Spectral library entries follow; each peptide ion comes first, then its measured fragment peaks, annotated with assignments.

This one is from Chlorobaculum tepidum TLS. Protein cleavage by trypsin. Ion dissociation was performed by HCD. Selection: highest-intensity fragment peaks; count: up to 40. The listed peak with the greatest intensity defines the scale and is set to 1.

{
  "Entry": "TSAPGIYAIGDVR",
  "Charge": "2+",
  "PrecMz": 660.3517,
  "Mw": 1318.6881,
  "peaks": {"189.087": [0.075, "b2"],"226.119": [0.072, "APG internal"],"235.108": [0.048, "YA internal"],"240.171": 0.137,"242.113": [0.249, "b3-H2O"],"242.150": [0.037, "AIG internal"],"263.103": 0.145,"268.166": [0.275, "PGI internal"],"274.187": [0.933, "y2"],"274.205": 0.032,"311.208": 0.085,"333.122": 0.027,"334.140": 0.134,"339.203": [0.031, "APGI internal"],"390.199": 0.038,"396.187": [0.049, "b5-H2O"],"403.234": 0.064,"431.229": [0.060, "PGIY internal"],"446.236": [0.139, "y4"],"474.272": 0.055,"502.267": [0.109, "PGIYA internal"],"503.282": 0.050,"530.793": [0.280, "y10(2+)"],"559.320": [0.182, "y5"],"602.352": 0.030,"615.350": [0.040, "PGIYAI internal"],"630.357": [0.405, "y6"],"630.413": 0.028,"673.389": 0.042,"744.426": 0.060,"787.400": 0.084,"793.421": [1.000, "y7"],"855.460": 0.053,"872.481": 0.046,"873.480": 0.048,"906.505": [0.154, "y8"],"963.526": [0.513, "y9"],"986.561": 0.033,"1060.578": [0.805, "y10"],"1131.616": [0.076, "y11"]}
}
Match probability: 99%

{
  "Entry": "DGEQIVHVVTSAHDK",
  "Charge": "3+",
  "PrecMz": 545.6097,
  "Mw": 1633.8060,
  "peaks": {"209.139": [0.228, "VH-CO internal"],"212.101": 0.327,"237.133": [0.468, "VH internal"],"253.092": [0.213, "HD internal"],"260.195": 0.671,"262.139": [0.235, "y2"],"267.060": 0.204,"286.138": 0.718,"293.617": 0.215,"302.097": [0.358, "b3"],"344.155": 0.308,"350.217": [0.228, "IVH internal"],"371.228": 0.269,"399.198": [0.459, "y3"],"417.211": 0.848,"448.253": 0.828,"497.257": [0.624, "y9(2+)"],"527.293": 0.515,"528.275": 0.381,"557.263": [0.250, "y5"],"603.834": 0.186,"606.296": 0.222,"657.260": 0.289,"658.311": [0.706, "y6"],"658.849": [0.581, "y12-NH3(2+)"],"667.363": [0.215, "y12(2+)"],"670.293": 0.325,"714.360": 0.202,"722.332": 0.261,"722.878": [0.184, "y13-H2O(2+)"],"728.299": 0.282,"757.378": [1.000, "y7"],"779.363": [0.184, "b7"],"793.370": 0.191,"816.429": 0.569,"856.446": [0.673, "y8"],"878.427": [0.215, "b8"],"880.427": 0.467,"993.504": [0.487, "y9"],"1092.568": [0.330, "y10"]}
}
Match probability: 99%

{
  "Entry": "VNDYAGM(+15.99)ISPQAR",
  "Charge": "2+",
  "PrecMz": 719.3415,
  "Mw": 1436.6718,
  "peaks": {"185.128": 0.150,"197.092": [0.131, "b2-NH3"],"199.107": 0.149,"205.064": 0.106,"214.119": [0.376, "b2"],"227.103": 0.112,"230.077": 0.301,"233.132": 0.152,"260.107": 0.123,"279.100": 0.096,"317.451": 0.128,"329.146": [0.683, "b3"],"393.141": [0.203, "NDY internal"],"411.470": 0.099,"447.185": 0.170,"454.241": [0.144, "y4-NH3"],"454.764": 0.110,"464.214": 0.131,"471.267": [0.672, "y4"],"558.299": [0.686, "y5"],"598.722": 0.102,"655.362": 0.377,"671.383": [0.527, "y6"],"676.378": 0.413,"754.417": [0.154, "y7-CH4SO"],"811.442": [1.000, "y8-CH4SO"],"864.371": 0.148,"875.440": [0.564, "y8"],"882.479": [0.776, "y9-CH4SO"],"920.399": 0.148,"946.473": [0.365, "y9"],"1001.604": 0.151,"1001.731": 0.128,"1001.854": 0.155,"1011.436": 0.134,"1045.535": [0.216, "y10-CH4SO"],"1109.544": [0.114, "y10"],"1160.572": [0.328, "y11-CH4SO"],"1301.898": 0.118,"1437.626": 0.113}
}
Match probability: 99%

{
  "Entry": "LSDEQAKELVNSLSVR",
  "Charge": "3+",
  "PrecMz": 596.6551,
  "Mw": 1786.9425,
  "peaks": {"183.149": 0.085,"201.123": [0.176, "b2"],"211.144": 0.071,"235.119": 0.107,"244.166": 0.151,"245.077": [0.101, "DE internal"],"361.220": [0.284, "y3"],"373.136": [0.073, "DEQ internal"],"460.168": [0.075, "SDEQ internal"],"474.304": [0.182, "y4"],"493.763": 0.079,"514.299": 0.081,"526.955": 0.079,"531.205": 0.070,"561.336": [0.365, "y5"],"572.839": [0.118, "y10(2+)"],"627.383": 0.070,"658.353": [0.095, "y6-NH3"],"663.382": [0.079, "y12-H2O(2+)"],"663.877": [0.119, "y12-NH3(2+)"],"675.379": [1.000, "y6"],"721.398": 0.163,"727.903": [0.071, "y13-H2O(2+)"],"736.909": [0.145, "y13(2+)"],"774.445": [0.412, "y7"],"788.342": 0.077,"794.421": [0.265, "y14(2+)"],"828.931": [0.083, "y15-H2O(2+)"],"829.428": [0.114, "y15-NH3(2+)"],"837.937": [0.567, "y15(2+)"],"883.416": [0.109, "b8-H2O"],"887.530": [0.304, "y8"],"894.516": 0.072,"901.426": [0.319, "b8"],"921.487": 0.123,"1014.510": [0.198, "b9"],"1016.573": [0.518, "y9"],"1118.569": 0.075,"1144.669": [0.251, "y10"],"1215.705": [0.168, "y11"]}
}
Match probability: 99%

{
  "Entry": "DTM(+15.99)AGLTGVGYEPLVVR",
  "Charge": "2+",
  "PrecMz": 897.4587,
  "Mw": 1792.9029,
  "peaks": {"201.136": 0.086,"205.120": 0.079,"219.080": [0.096, "M(+15.99)A internal"],"243.930": 0.088,"264.764": 0.108,"270.659": 0.083,"278.536": 0.087,"286.764": 0.105,"310.213": [0.130, "PLV internal"],"325.577": 0.090,"346.108": [0.115, "b3-H2O"],"350.212": 0.085,"359.138": 0.096,"364.117": [0.244, "b3"],"405.996": 0.093,"417.245": 0.113,"474.165": [0.146, "b5-H2O"],"492.175": [0.101, "b5"],"583.393": [0.620, "y5"],"604.565": 0.115,"659.343": 0.105,"712.438": [0.124, "y6"],"869.509": 0.190,"875.412": 0.134,"875.501": [0.142, "y7"],"932.520": [1.000, "y8"],"1003.213": 0.151,"1003.337": 0.123,"1022.644": 0.119,"1031.596": [0.175, "y9"],"1088.609": [0.604, "y10"],"1189.656": [0.684, "y11"],"1190.658": [0.684, "y11 isotope"],"1302.750": [0.118, "y12"],"1303.737": 0.105,"1359.773": [0.193, "y13"],"1360.769": [0.256, "y13 isotope"],"1431.807": 0.170,"1649.014": 0.110,"1671.080": 0.121}
}
Match probability: 99%